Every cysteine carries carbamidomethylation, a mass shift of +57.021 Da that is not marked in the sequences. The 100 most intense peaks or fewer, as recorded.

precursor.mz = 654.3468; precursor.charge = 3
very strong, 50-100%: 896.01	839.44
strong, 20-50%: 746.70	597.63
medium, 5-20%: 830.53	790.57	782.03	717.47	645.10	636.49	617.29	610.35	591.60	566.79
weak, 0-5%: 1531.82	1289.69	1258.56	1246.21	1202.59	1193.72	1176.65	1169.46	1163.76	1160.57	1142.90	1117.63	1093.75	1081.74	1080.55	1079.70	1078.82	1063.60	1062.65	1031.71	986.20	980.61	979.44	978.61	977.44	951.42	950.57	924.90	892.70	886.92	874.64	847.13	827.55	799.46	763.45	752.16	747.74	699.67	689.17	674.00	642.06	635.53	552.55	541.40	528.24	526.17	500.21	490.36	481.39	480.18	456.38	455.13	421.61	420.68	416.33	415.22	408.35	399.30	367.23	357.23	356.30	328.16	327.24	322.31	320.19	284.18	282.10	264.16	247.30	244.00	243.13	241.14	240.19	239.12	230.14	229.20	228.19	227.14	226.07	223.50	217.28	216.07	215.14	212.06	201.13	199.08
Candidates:
  GLIDESLTCQDKVELIK	high
PTMs: only the fixed ones
Molecular formula: C84H145N21O30S
Mass error: -0.1 ppm
Explained intensity: 59%
Backbone bonds with an ion: 7 of 16
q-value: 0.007
Source protein: Sigma factor sigB regulation protein (rsbU, A0A0H3KE27)
Location: 10-26
Protein's organism: Staphylococcus aureus
Precursor neutral mass: 1960.019 Da
Peaks accounted for: y14 2+ (839.44), y15 2+ (896.01), y15 3+ (597.63), y13 2+ (782.03), y12 2+ (717.47), y14-H2O 2+ (830.53), y9 2+ (566.79), y11 2+ (674.00), y16 3+ (635.53), y15-H2O 2+ (886.92), y7-NH3 (827.55), b3 (284.18)

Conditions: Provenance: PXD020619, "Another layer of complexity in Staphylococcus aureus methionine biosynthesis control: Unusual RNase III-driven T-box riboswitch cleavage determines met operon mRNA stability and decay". Organism of origin: Staphylococcus aureus subsp. aureus str. Newman. Conditions of this sample: strain: Newman; material: cells; medium: chemically defined medium without methionine; treatment: methionine addition after methionine deprivation; dose: 10 mM methionine. Peptides were produced with trypsin as the protease. MS2 resolution: low (0.5 m/z tolerance).